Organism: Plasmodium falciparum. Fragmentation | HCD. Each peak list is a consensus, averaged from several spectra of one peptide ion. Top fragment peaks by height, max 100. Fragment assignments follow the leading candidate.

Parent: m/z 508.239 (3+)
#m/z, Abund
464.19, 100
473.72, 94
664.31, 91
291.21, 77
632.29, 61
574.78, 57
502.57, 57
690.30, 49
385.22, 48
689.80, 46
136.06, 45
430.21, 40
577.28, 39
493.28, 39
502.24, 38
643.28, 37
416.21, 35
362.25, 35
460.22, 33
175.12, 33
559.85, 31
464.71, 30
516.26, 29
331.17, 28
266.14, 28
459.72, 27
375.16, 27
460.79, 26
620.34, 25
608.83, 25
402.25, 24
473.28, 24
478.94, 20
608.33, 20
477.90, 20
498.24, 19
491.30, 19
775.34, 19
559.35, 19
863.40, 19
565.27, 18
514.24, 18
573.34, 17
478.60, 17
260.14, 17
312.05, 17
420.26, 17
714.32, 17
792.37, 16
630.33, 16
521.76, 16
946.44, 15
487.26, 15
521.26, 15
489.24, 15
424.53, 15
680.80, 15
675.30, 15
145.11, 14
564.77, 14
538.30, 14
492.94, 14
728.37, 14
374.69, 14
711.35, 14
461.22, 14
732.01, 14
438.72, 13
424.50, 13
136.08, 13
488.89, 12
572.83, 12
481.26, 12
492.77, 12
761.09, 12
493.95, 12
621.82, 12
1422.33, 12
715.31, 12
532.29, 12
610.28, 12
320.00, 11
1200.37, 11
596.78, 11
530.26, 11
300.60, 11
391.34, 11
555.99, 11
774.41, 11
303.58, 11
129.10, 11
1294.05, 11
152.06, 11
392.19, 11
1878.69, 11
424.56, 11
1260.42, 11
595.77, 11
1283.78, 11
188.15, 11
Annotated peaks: y3 464.19; b7++ 473.72; y5 664.31; y10++ 632.29; y9++ 574.78; prec-NH3+++ 502.57; b6++ 430.21; y4 577.28; prec-H2O+++ 502.24; b4-NH3 643.28; y1 175.12; b7-H2O++ 464.71; b3++ 266.14; b2 375.16; y6-NH3 775.34; y7 863.40; b3-NH3 514.24; b1 260.14; b5-NH3 714.32; y6 792.37; b8-H2O++ isotope 521.76; b7 946.44; b8-H2O++ 521.26; whole tag 145.11; b9++ 610.28; b8++ 530.26
Ranking:
1) [+144.1021]-DDREAQSIC[+57.0215]ER (prob. 99%)
PTMs: an iTRAQ 4-plex tag on the N-terminus and carbamidomethylation on C9
Chemical formula: C56[13C]3H99N20[15N]O24S
Calculated mass: 1521.6964 Da
Order taken from the database: none